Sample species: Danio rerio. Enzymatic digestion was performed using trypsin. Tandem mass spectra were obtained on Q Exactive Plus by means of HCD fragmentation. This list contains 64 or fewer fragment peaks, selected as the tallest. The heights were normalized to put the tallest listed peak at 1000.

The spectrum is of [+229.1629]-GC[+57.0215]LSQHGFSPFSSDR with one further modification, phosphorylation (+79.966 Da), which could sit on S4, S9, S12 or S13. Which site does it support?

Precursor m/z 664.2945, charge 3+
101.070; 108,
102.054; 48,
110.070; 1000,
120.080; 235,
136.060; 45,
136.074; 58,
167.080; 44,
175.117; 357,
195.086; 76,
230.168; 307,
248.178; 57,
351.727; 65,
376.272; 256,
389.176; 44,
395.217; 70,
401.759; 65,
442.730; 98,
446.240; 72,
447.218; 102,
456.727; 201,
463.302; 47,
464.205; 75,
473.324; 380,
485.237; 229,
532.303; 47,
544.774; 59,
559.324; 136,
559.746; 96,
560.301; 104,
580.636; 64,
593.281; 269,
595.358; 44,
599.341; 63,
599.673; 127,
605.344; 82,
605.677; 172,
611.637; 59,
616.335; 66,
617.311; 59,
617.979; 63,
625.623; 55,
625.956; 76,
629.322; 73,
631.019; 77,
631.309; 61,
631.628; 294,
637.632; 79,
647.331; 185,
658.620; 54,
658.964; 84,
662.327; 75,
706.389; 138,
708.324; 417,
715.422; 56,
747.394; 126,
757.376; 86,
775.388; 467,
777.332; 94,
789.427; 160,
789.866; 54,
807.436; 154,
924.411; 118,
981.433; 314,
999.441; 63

Compatible with y4 at 464.205 and y6 at 708.324: S9. Not compatible: S12. Looking at y4 at 464.205 and y6 at 708.324, the match is with S9, not with S13. When tested against b6++ at 456.727, b7++ at 485.237 and b5 at 775.388, the placement at S9 holds and the placement at S4 does not. site: S9 | peptide: [+229.1629]-GC[+57.0215]LSQHGFS[+79.9663]PFSSDR.

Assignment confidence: 0.99
Assignments: 175.117 -> y1, 464.205 -> y4, 708.324 -> y6, 447.218 -> b2, 560.301 -> b3, 647.331 -> b4, 775.388 -> b5, 456.727 -> b6++, 485.237 -> b7++, 389.176 -> y7-H3PO4++, 924.411 -> y8-H3PO4, 981.433 -> y9-H3PO4, 559.746 -> y10-H3PO4++, 629.322 -> b4-H2O, 757.376 -> b5-H2O, 593.281 -> b9-H3PO4++, 532.303 -> a3, 747.394 -> a5, 631.628 -> p-H3PO4+++, 195.086 -> internal HG, 101.070 -> imm(Q), 110.070 -> imm(H), 120.080 -> imm(F), 230.168 -> whole tag